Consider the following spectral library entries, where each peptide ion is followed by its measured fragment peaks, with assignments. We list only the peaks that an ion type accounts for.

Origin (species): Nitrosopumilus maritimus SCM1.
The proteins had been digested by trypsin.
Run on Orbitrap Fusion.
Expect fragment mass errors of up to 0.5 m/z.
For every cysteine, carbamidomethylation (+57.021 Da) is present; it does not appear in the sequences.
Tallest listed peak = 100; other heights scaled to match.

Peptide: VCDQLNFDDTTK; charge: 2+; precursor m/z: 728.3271
232.12	6	a2
243.15	9	b2-NH3
260.12	15	b2
349.21	6	y3
357.26	100	b3-H2O
358.20	14	b3-H2O+i
375.18	18	b3
464.29	7	y4
485.34	29	b4-H2O
579.35	7	y5
702.39	12	a6
840.43	19	y7
841.41	11	y7+i
953.50	15	y8
954.57	9	y8+i
1196.62	23	y10
1197.63	16	y10+i
Confidence in the match: almost certain, 99%